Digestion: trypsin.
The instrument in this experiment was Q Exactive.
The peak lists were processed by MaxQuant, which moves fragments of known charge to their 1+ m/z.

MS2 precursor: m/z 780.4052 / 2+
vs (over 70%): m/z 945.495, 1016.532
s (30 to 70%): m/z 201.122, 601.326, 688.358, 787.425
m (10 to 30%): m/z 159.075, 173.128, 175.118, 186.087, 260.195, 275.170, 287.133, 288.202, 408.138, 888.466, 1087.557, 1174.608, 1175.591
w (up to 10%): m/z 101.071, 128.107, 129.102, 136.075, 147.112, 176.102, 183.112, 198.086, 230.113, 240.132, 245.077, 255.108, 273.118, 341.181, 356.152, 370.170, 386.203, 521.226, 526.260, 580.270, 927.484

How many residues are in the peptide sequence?
Its length is 16 residues.

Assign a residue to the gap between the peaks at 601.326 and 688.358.
The residue matching the gap of 87.032 is serine (S), residue mass 87.032.

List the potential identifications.
VTGQSAAGTVSPSEIR
Conf.: 0.99

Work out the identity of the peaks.
101.071 is immonium Q, 159.075 is internal TG, 173.128 is a2, 175.118 is y1, 183.112 is b2-H2O, 186.087 is internal GQ, 201.122 is b2, 230.113 is internal SAA, 240.132 is b3-H2O, 255.108 is internal GQS-H2O, 273.118 is internal GQS, 287.133 is internal TGQ, 288.202 is y2, 386.203 is b4, 526.260 is b6-H2O, 601.326 is y5, 688.358 is y6, 787.425 is y7, 888.466 is y8, 927.484 is y9-H2O, 945.495 is y9, 1016.532 is y10, 1087.557 is y11, 1174.608 is y12

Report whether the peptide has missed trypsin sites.
No missed cleavages.

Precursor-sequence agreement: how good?
Compared with the calculated m/z (780.4048), the error amounts to +0.5 ppm.

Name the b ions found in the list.
b2 and b4.